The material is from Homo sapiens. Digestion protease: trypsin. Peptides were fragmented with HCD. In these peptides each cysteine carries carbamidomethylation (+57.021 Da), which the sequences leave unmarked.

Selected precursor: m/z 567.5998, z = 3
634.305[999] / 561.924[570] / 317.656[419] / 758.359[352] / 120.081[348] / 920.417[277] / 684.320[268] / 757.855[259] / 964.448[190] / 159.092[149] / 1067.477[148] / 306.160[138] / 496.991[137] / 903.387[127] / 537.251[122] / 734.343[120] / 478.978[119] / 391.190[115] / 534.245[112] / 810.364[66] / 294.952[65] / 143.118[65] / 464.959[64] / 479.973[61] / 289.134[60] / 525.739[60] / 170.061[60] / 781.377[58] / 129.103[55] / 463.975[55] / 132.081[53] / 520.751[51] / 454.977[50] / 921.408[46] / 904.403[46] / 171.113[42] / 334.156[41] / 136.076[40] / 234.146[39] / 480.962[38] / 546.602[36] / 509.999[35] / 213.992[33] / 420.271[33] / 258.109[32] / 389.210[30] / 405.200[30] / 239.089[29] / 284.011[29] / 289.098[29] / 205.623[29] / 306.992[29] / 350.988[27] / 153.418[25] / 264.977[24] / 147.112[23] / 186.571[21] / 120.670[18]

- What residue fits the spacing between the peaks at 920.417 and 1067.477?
  Gap 147.060: phenylalanine (F), residue mass 147.068.

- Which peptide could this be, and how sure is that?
  WFAKEEEFPSSESK
Chance of being right: 99%

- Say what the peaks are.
  120.081,imm. F
129.103,y1-18
147.112,y1
159.092,imm. W
234.146,y2
306.160,a2
317.656,y6^2
334.156,b2
391.190,y7^2
534.245,b8^2
537.251,y5
561.924,precursor-17^3
634.305,y6
684.320,y12^2
757.855,y13^2
758.359,y13^2+i
781.377,y7
903.387,b7-17
920.417,b7
1067.477,b8

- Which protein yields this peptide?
  Disintegrin and metalloproteinase domain-containing protein 32 (ADAM32, Q8TC27), residues 710 to 723.

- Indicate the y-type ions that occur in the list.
  y1, y2, y5, y6, y7, y12 and y13.